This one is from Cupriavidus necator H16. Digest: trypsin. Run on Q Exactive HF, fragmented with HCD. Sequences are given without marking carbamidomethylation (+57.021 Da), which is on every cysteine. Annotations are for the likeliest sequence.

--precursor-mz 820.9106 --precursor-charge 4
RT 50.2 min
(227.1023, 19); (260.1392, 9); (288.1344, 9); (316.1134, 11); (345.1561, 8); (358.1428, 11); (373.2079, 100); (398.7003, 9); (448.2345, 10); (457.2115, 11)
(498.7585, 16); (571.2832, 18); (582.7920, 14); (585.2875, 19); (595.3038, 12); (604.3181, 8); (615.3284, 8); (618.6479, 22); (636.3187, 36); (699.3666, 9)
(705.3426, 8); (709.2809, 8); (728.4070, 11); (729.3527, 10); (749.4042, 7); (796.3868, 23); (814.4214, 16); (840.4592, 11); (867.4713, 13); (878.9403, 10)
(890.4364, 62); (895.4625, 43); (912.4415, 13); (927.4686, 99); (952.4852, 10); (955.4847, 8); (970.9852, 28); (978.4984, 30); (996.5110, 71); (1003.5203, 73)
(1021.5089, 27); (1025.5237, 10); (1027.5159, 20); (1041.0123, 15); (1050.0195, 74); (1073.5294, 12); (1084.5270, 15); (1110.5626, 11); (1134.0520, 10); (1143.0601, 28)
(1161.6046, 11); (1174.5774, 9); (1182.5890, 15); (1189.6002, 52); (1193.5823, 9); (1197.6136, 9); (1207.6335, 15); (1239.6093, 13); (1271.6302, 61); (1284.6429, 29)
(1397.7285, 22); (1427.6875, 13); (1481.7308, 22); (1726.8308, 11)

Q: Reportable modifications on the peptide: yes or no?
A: Nope.

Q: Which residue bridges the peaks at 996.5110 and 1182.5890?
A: The match is tryptophan (W): gap 186.0780, residue mass 186.0793.

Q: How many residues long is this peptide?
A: Peptide length = 29 residues.

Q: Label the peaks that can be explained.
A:
373.21 y3 +PEK
585.29 y5 +PD
840.46 y7 +RV
955.48 y8 +D
1084.53 y9 +E
1197.61 y10 +I
1284.64 y11 +S
1397.73 y12 +I
699.37 y12(2+)
814.42 y14(2+) +MV
878.94 y15(2+) +E
927.47 y16(2+) +P
618.65 y16(3+)
970.99 y17(2+) +S
1021.51 y18(2+) +T
1050.02 y19(2+) +G
1143.06 y20(2+) +W
1193.58 y21(2+) +T
1027.52 y27(3+)
316.11 b3 +AED
571.28 b5 +VR
796.39 b7 +PQ
398.70 b7(2+)
895.46 b8 +V
448.23 b8(2+)
996.51 b9 +T
498.76 b9(2+)
1182.59 b10 +W
1239.61 b11 +G
1427.69 b13 +TS
1041.01 y19-H2O(2+)
1134.05 y20-H2O(2+)
978.50 b9-H2O
582.79 b10-H2O(2+)
705.34 b13-H2O(2+)
867.47 a8
227.10 internal PE
260.14 internal TW-CO
288.13 internal TW
345.16 internal TWG
358.14 internal PEM
457.21 internal PEMV

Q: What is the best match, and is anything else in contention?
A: AEDVRPQVTWGTSPEMVISIEDRVPDPEK
Confidence in the match: confident
Apparently also in the isolation window: GRDIYLGDIWPTSEEIHALM[Oxidation]K, 3+, precursor 820.75. Ions: y5 615.33, y6 728.41, b8 890.44, b9 1003.52, y9 1073.53, y10 1174.58, b10 1189.60, y11 1271.63